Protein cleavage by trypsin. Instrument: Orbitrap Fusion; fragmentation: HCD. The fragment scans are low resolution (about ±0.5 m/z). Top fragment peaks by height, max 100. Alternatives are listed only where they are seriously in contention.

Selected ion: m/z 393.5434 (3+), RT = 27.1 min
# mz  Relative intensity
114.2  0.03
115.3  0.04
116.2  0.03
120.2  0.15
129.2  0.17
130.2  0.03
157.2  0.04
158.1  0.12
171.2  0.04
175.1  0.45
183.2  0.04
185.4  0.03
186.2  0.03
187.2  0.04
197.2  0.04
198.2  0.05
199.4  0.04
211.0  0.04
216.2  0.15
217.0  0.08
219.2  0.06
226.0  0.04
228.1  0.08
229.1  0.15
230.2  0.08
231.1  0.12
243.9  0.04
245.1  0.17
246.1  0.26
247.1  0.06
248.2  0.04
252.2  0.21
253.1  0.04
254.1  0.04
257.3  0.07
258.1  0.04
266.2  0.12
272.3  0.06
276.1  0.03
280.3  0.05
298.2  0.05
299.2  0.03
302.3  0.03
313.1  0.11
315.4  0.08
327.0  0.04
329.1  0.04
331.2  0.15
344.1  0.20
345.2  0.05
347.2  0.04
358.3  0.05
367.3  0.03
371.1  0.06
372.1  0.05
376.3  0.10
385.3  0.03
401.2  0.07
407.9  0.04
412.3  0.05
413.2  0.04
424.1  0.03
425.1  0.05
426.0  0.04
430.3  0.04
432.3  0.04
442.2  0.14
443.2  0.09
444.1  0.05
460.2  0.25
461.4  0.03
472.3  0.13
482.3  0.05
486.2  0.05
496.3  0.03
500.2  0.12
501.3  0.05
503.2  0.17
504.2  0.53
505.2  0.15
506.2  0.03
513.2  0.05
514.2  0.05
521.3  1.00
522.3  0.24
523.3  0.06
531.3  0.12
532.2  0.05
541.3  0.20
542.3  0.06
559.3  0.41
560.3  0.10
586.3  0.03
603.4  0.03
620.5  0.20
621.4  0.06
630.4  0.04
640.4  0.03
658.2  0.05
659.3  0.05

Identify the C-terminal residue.
Residue: arginine (R).

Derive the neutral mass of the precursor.
Mass (neutral) 1177.608 Da, computed as (m/z − 1.00728) × 3.

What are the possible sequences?
1) SKDEVVQFAR (0.99)

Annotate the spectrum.
y4 (521.3), y4-NH3 (504.2), y1 (175.1), b5 (559.3), y2 (246.1), b4 (460.2), y4 isotope (522.3), y5 (620.5), b5-H2O (541.3), y4-H2O or b9^2 (503.2), immonium F (120.2), y4-NH3 isotope (505.2), b3 (331.2), b2 (216.2), b4-H2O (442.2), y1-NH3 (158.1), b3-H2O (313.1), b5 isotope (560.3), y5 isotope (621.4)

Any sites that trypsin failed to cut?
It contains 1, located after K2.

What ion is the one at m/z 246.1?
The peak at m/z 246.1 is the ion y2, which here means the last 2 residues (AR), charge 1+.